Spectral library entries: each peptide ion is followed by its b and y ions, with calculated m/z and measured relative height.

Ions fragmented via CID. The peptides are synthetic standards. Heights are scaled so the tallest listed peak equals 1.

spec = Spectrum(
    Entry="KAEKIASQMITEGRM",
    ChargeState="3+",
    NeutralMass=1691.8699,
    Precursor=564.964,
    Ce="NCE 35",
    peaks={
    182.0941: (0.003, "y3^2"),
    200.1394: (0.008, "b2"),
    229.1421: (0.004, "b4^2"),
    285.6841: (0.006, "b5^2"),
    297.1392: (0.032, "y5^2"),
    306.1594: (0.011, "y2"),
    321.2027: (0.005, "b6^2"),
    329.1819: (0.050, "b3"),
    353.6812: (0.039, "y6^2"),
    363.1809: (0.197, "y3"),
    419.2015: (0.023, "y7^2"),
    428.7480: (0.054, "b8^2"),
    457.2769: (0.051, "b4"),
    483.2308: (0.029, "y8^2"),
    492.2235: (0.203, "y4"),
    550.8102: (0.216, "b10^2"),
    570.3610: (0.043, "b5"),
    593.2712: (1.000, "y5"),
    601.3341: (0.074, "b11^2"),
    618.8074: (0.016, "y11^2"),
    641.3981: (0.057, "b6"),
    665.8554: (0.108, "b12^2"),
    682.8549: (0.038, "y12^2"),
    694.3661: (0.019, "b13^2"),
    706.3552: (0.425, "y6"),
    728.4301: (0.045, "b7"),
    747.3762: (0.116, "y13^2"),
    772.4167: (0.140, "b14^2"),
    782.8947: (0.280, "y14^2"),
    837.3957: (0.175, "y7"),
    856.4887: (0.045, "b8"),
    965.4543: (0.024, "y8"),
    987.5292: (0.053, "b9"),
    1052.4863: (0.014, "y9"),
    1100.6133: (0.012, "b10"),
    1123.5234: (0.013, "y10"),
    1201.6609: (0.001, "b11"),
    1236.6075: (0.007, "y11")
}
)

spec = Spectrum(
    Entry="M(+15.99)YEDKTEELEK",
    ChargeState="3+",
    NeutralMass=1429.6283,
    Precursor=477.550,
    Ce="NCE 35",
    peaks={
    147.1128: (0.095, "y1"),
    195.1234: (0.040, "y3^2"),
    259.6447: (0.025, "y4^2"),
    276.1554: (0.088, "y2"),
    311.1060: (0.212, "b2"),
    324.1660: (0.070, "y5^2"),
    342.1389: (0.036, "b5^2"),
    374.6898: (0.309, "y6^2"),
    389.2395: (0.237, "y3"),
    392.6627: (0.043, "b6^2"),
    438.7373: (0.282, "y7^2"),
    440.1486: (0.176, "b3"),
    496.2508: (0.624, "y8^2"),
    518.2820: (0.425, "y4"),
    521.7053: (0.102, "b8^2"),
    555.1755: (0.176, "b4"),
    560.7720: (0.833, "y9^2"),
    578.2474: (0.044, "b9^2"),
    642.3037: (1.000, "y10^2"),
    642.7687: (1.000, "b10^2"),
    647.3246: (0.529, "y5"),
    683.2705: (0.139, "b5"),
    748.3723: (0.213, "y6"),
    784.3182: (0.020, "b6"),
    913.3608: (0.030, "b7"),
    991.4942: (0.004, "y8"),
    1042.4033: (0.027, "b8"),
    1155.4874: (0.013, "b9")
}
)

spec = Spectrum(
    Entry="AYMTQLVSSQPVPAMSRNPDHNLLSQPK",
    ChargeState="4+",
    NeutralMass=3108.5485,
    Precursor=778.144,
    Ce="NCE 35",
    peaks={
    230.1317: (0.004, "y4^2"),
    235.1077: (0.021, "b2"),
    244.1656: (0.004, "y2"),
    343.2158: (0.010, "y6^2"),
    351.1892: (0.002, "y9^3"),
    366.1482: (0.038, "b3"),
    372.2242: (0.006, "y3"),
    383.5401: (0.007, "y10^3"),
    400.2372: (0.005, "y7^2"),
    421.5544: (0.012, "y11^3"),
    459.2562: (0.013, "y4"),
    467.1959: (0.060, "b4"),
    468.7667: (0.038, "y8^2"),
    502.5988: (0.015, "y13^3"),
    526.2802: (0.005, "y9^2"),
    546.2790: (0.029, "y14^3"),
    572.3402: (0.028, "y5"),
    595.2545: (0.117, "b5"),
    602.3090: (0.324, "y16^3"),
    635.3317: (0.028, "y17^3"),
    667.6827: (0.381, "y18^3"),
    685.4243: (0.044, "y6"),
    708.3385: (0.253, "b6"),
    710.3688: (0.234, "y19^3"),
    739.3795: (0.603, "y20^3"),
    753.3946: (0.022, "y13^2"),
    771.0368: (0.010, "b21^3"),
    799.4672: (0.017, "y7"),
    807.4069: (0.251, "b7"),
    809.0511: (0.017, "b22^3"),
    818.9149: (0.019, "y14^2"),
    839.1077: (0.889, "y23^3"),
    846.7458: (0.009, "b23^3"),
    854.4334: (0.018, "y15^2"),
    881.7939: (0.291, "y24^3"),
    884.4405: (0.011, "b24^3"),
    894.4390: (0.098, "b8"),
    902.9598: (1.000, "y16^2"),
    913.4512: (0.005, "b25^3"),
    915.4764: (0.558, "y25^3"),
    924.4608: (0.005, "b17^2"),
    936.5261: (0.036, "y8"),
    952.4940: (0.016, "y17^2"),
    959.1566: (0.427, "y26^3"),
    981.4710: (0.045, "b9"),
    981.4822: (0.045, "b18^2"),
    988.4883: (0.015, "b27^3"),
    1001.0204: (0.601, "y18^2"),
    1013.5110: (0.022, "y27^3"),
    1030.0087: (0.014, "b19^2"),
    1051.5531: (0.005, "y9"),
    1065.0497: (0.024, "y19^2"),
    1087.5221: (0.011, "b20^2"),
    1108.5657: (0.012, "y20^2"),
    1109.5295: (0.086, "b10"),
    1148.6058: (0.010, "y10"),
    1152.0817: (0.074, "y21^2"),
    1201.6158: (0.025, "y22^2"),
    1206.5823: (0.006, "b11"),
    1258.1580: (0.009, "y23^2"),
    1262.6488: (0.006, "y11"),
    1269.6150: (0.006, "b23^2"),
    1305.6508: (0.025, "b12"),
    1326.1571: (0.002, "b24^2"),
    1402.7035: (0.001, "b13"),
    1418.7499: (0.002, "y12"),
    1847.9143: (0.001, "b17")
}
)

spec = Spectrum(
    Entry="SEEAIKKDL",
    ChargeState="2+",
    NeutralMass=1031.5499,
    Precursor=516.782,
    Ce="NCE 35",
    peaks={
    217.0819: (0.450, "b2"),
    247.1288: (0.120, "y2"),
    252.1630: (0.002, "y4^2"),
    308.7050: (0.010, "y5^2"),
    344.2236: (0.015, "y6^2"),
    346.1245: (0.156, "b3"),
    375.2238: (0.235, "y3"),
    393.7214: (0.022, "b7^2"),
    408.7449: (0.647, "y7^2"),
    417.1616: (0.287, "b4"),
    451.2349: (1.000, "b8^2"),
    473.2662: (0.106, "y8^2"),
    503.3188: (0.465, "y4"),
    530.2457: (0.083, "b5"),
    616.4028: (0.281, "y5"),
    658.3406: (0.015, "b6"),
    687.4399: (0.439, "y6"),
    786.4356: (0.180, "b7"),
    816.4825: (0.401, "y7"),
    901.4625: (0.043, "b8"),
    945.5251: (0.002, "y8")
}
)

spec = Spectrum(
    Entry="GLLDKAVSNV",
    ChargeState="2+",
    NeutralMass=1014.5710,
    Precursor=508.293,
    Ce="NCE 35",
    peaks={
    171.1128: (0.071, "b2"),
    232.1292: (0.085, "y2"),
    284.1969: (0.115, "b3"),
    319.1612: (0.612, "y3"),
    349.2158: (0.001, "b7^2"),
    392.7318: (0.006, "b8^2"),
    399.2238: (0.061, "b4"),
    418.2296: (0.080, "y4"),
    423.2400: (0.327, "y8^2"),
    449.7533: (0.382, "b9^2"),
    479.7820: (0.020, "y9^2"),
    489.2667: (0.062, "y5"),
    527.3188: (0.075, "b5"),
    598.3559: (0.098, "b6"),
    617.3617: (0.057, "y6"),
    697.4243: (1.000, "b7"),
    732.3887: (0.280, "y7"),
    784.4564: (0.191, "b8"),
    845.4727: (0.306, "y8"),
    898.4993: (0.130, "b9")
}
)

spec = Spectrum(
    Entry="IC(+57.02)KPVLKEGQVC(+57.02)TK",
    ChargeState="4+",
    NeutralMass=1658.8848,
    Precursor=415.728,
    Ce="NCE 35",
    peaks={
    147.1128: (0.004, "y1"),
    201.6121: (0.001, "b3^2"),
    204.5992: (0.003, "y3^2"),
    248.1605: (0.012, "y2"),
    254.1334: (0.015, "y4^2"),
    274.1220: (0.019, "b2"),
    280.5106: (0.004, "b7^3"),
    299.6727: (0.022, "b5^2"),
    323.5248: (0.002, "b8^3"),
    342.5319: (0.014, "b9^3"),
    354.8586: (0.004, "y9^3"),
    356.2147: (0.009, "b6^2"),
    385.2181: (0.016, "b10^3"),
    402.2169: (0.013, "b3"),
    408.1911: (0.082, "y3"),
    411.1947: (0.001, "y7^2"),
    418.2409: (0.002, "b11^3"),
    420.2323: (0.004, "y11^3"),
    420.2622: (0.004, "b7^2"),
    462.9306: (0.071, "y12^3"),
    471.5845: (0.004, "b12^3"),
    475.2422: (0.029, "y8^2"),
    484.7835: (0.009, "b8^2"),
    499.2697: (0.006, "b4"),
    507.2596: (0.065, "y4"),
    513.2943: (0.006, "b9^2"),
    516.2742: (1.000, "y13^3"),
    531.7842: (0.122, "y9^2"),
    577.3235: (0.053, "b10^2"),
    581.3184: (0.013, "y10^2"),
    598.3381: (0.012, "b5"),
    626.8577: (0.020, "b11^2"),
    629.8448: (0.112, "y11^2"),
    635.3181: (0.003, "y5"),
    692.3396: (0.013, "y6"),
    706.8730: (0.004, "b12^2"),
    711.4222: (0.010, "b6"),
    821.3822: (0.014, "y7"),
    839.5172: (0.002, "b7"),
    949.4772: (0.001, "y8"),
    1025.5812: (0.001, "b9")
}
)

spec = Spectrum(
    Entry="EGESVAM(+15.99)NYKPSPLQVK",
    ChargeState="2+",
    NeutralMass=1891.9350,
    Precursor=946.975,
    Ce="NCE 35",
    peaks={
    316.1139: (0.017, "b3"),
    374.2398: (0.025, "y3"),
    403.1460: (0.008, "b4"),
    487.3239: (0.019, "y4"),
    502.2144: (0.020, "b5"),
    530.3135: (0.005, "y9^2"),
    563.2477: (0.002, "b10^2"),
    573.2515: (0.031, "b6"),
    584.3766: (0.197, "y5"),
    587.3350: (0.019, "y10^2"),
    611.7740: (0.011, "b11^2"),
    655.2901: (0.016, "b12^2"),
    660.8527: (0.026, "y11^2"),
    671.4086: (0.045, "y6"),
    720.2869: (0.040, "b7"),
    745.9054: (0.046, "y13^2"),
    760.3585: (0.010, "b14^2"),
    768.4614: (1.000, "y7"),
    789.4214: (0.293, "y14^2"),
    824.3878: (0.040, "b15^2"),
    834.3298: (0.034, "b8"),
    873.9220: (0.085, "b16^2"),
    882.4535: (0.220, "y16^2"),
    896.5564: (0.336, "y8"),
    997.3931: (0.077, "b9"),
    1059.6198: (0.137, "y9"),
    1125.4882: (0.122, "b10"),
    1173.6626: (0.183, "y10"),
    1222.5409: (0.010, "b11"),
    1309.5729: (0.069, "b12"),
    1320.6980: (0.110, "y11"),
    1391.7351: (0.174, "y12"),
    1406.6256: (0.005, "b13"),
    1490.8036: (0.016, "y13"),
    1519.7097: (0.022, "b14"),
    1577.8356: (0.006, "y14"),
    1647.7683: (0.042, "b15"),
    1746.8367: (0.016, "b16")
}
)

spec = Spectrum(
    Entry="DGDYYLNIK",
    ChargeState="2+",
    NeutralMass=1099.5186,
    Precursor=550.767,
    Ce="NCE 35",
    peaks={
    173.0557: (0.049, "b2"),
    244.1656: (0.001, "y4^2"),
    260.1969: (0.089, "y2"),
    288.0826: (0.367, "b3"),
    374.2398: (0.323, "y3"),
    407.2289: (0.051, "y6^2"),
    451.1460: (0.235, "b4"),
    464.7424: (0.061, "y7^2"),
    487.3239: (0.629, "y4"),
    493.2531: (0.025, "y8^2"),
    614.2093: (0.260, "b5"),
    650.3872: (1.000, "y5"),
    727.2933: (0.184, "b6"),
    813.4505: (0.620, "y6"),
    841.3363: (0.060, "b7"),
    928.4775: (0.141, "y7"),
    954.4203: (0.088, "b8"),
    985.4989: (0.004, "y8")
}
)

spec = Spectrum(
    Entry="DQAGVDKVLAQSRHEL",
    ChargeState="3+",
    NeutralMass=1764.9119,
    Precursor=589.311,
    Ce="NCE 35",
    peaks={
    244.0928: (0.107, "b2"),
    261.1445: (0.015, "y2"),
    315.1299: (0.035, "b3"),
    321.1719: (0.005, "y5^2"),
    372.1514: (0.010, "b4"),
    385.2012: (0.033, "y6^2"),
    398.2034: (0.019, "y3"),
    407.2087: (0.006, "b8^2"),
    420.7198: (0.027, "y7^2"),
    471.2198: (0.027, "b5"),
    477.2618: (0.034, "y8^2"),
    499.2693: (0.028, "b10^2"),
    526.7960: (0.022, "y9^2"),
    554.3045: (0.057, "y4"),
    563.2986: (0.224, "b11^2"),
    590.8435: (0.005, "y10^2"),
    641.3365: (0.204, "y5"),
    648.3569: (0.101, "y11^2"),
    684.8651: (0.028, "b13^2"),
    697.8912: (0.054, "y12^2"),
    714.3417: (0.018, "b7"),
    726.4019: (0.517, "y13^2"),
    753.3946: (0.140, "b14^2"),
    761.9205: (1.000, "y14^2"),
    769.3951: (0.115, "y6"),
    813.4101: (0.026, "b8"),
    817.9159: (0.073, "b15^2"),
    840.4323: (0.056, "y7"),
    926.4942: (0.009, "b9"),
    953.5163: (0.025, "y8"),
    997.5313: (0.008, "b10"),
    1052.5847: (0.009, "y9"),
    1125.5898: (0.005, "b11"),
    1180.6797: (0.001, "y10"),
    1212.6219: (0.001, "b12"),
    1295.7067: (0.001, "y11"),
    1368.7230: (0.001, "b13")
}
)

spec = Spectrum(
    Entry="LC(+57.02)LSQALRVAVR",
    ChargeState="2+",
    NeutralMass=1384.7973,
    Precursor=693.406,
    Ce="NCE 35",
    peaks={
    274.1220: (0.340, "b2"),
    274.1874: (0.340, "y2"),
    345.2245: (0.121, "y3"),
    357.2427: (0.032, "y6^2"),
    387.2061: (0.115, "b3"),
    444.2929: (0.244, "y4"),
    456.7905: (0.131, "y8^2"),
    474.2381: (0.083, "b4"),
    500.3065: (0.092, "y9^2"),
    521.2973: (0.089, "b9^2"),
    556.8159: (0.383, "b10^2"),
    556.8486: (0.383, "y10^2"),
    600.3940: (0.123, "y5"),
    602.2966: (0.057, "b5"),
    606.3501: (0.070, "b11^2"),
    636.8639: (0.473, "y11^2"),
    673.3338: (0.085, "b6"),
    713.4781: (0.046, "y6"),
    784.5152: (0.060, "y7"),
    786.4178: (0.047, "b7"),
    912.5737: (0.090, "y8"),
    942.5189: (0.201, "b8"),
    999.6058: (0.098, "y9"),
    1041.5874: (0.099, "b9"),
    1112.6245: (0.269, "b10"),
    1112.6898: (0.269, "y10"),
    1211.6929: (1.000, "b11"),
    1272.7205: (0.005, "y11")
}
)

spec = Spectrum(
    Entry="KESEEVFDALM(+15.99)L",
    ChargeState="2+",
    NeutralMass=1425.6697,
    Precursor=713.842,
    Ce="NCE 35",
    peaks={
    258.1448: (0.009, "b2"),
    279.1373: (0.262, "y2"),
    345.1768: (0.007, "b3"),
    392.2214: (0.102, "y3"),
    425.2031: (0.002, "b7^2"),
    463.2585: (0.072, "y4"),
    474.2195: (0.038, "b4"),
    518.2351: (0.030, "b9^2"),
    574.7772: (0.150, "b10^2"),
    578.2854: (0.169, "y5"),
    603.2620: (0.126, "b5"),
    648.2949: (1.000, "b11^2"),
    702.3304: (0.440, "b6"),
    725.3538: (0.261, "y6"),
    824.4222: (0.097, "y7"),
    849.3989: (0.378, "b7"),
    953.4648: (0.044, "y8"),
    964.4258: (0.182, "b8"),
    1035.4629: (0.219, "b9"),
    1082.5074: (0.011, "y9"),
    1148.5470: (0.628, "b10"),
    1169.5394: (0.022, "y10"),
    1295.5824: (0.019, "b11"),
    1298.5820: (0.007, "y11")
}
)

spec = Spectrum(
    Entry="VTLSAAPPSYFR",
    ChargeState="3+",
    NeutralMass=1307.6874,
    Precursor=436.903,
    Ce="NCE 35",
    peaks={
    175.1190: (0.094, "y1"),
    201.1234: (0.405, "b2"),
    243.1290: (0.022, "y3^2"),
    286.6450: (0.014, "y4^2"),
    314.2074: (0.035, "b3"),
    322.1874: (0.140, "y2"),
    335.1714: (0.021, "y5^2"),
    383.6978: (1.000, "y6^2"),
    401.2395: (0.138, "b4"),
    419.2163: (0.389, "y7^2"),
    454.7349: (0.092, "y8^2"),
    472.2766: (0.212, "b5"),
    485.2507: (0.049, "y3"),
    498.2509: (0.067, "y9^2"),
    543.3137: (0.931, "b6"),
    554.7929: (0.154, "y10^2"),
    572.2827: (0.051, "y4"),
    605.3168: (0.032, "y11^2"),
    640.3665: (0.073, "b7"),
    669.3355: (0.233, "y5"),
    737.4192: (0.006, "b8"),
    766.3882: (0.044, "y6"),
    824.4512: (0.005, "b9"),
    908.4625: (0.001, "y8"),
    995.4945: (0.001, "y9")
}
)

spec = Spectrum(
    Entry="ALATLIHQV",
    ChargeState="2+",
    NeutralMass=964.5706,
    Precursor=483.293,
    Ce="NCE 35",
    peaks={
    185.1284: (0.235, "b2"),
    246.1448: (0.056, "y2"),
    256.1656: (0.125, "b3"),
    305.1896: (0.005, "y5^2"),
    355.7134: (0.008, "y6^2"),
    357.2133: (0.152, "b4"),
    360.7238: (0.006, "b7^2"),
    383.2037: (0.417, "y3"),
    391.2320: (0.104, "y7^2"),
    424.7531: (0.074, "b8^2"),
    447.7740: (0.019, "y8^2"),
    470.2973: (0.554, "b5"),
    496.2878: (1.000, "y4"),
    583.3813: (0.211, "b6"),
    609.3719: (0.239, "y5"),
    710.4196: (0.336, "y6"),
    720.4403: (0.074, "b7"),
    781.4567: (0.650, "y7"),
    848.4988: (0.041, "b8"),
    894.5407: (0.002, "y8")
}
)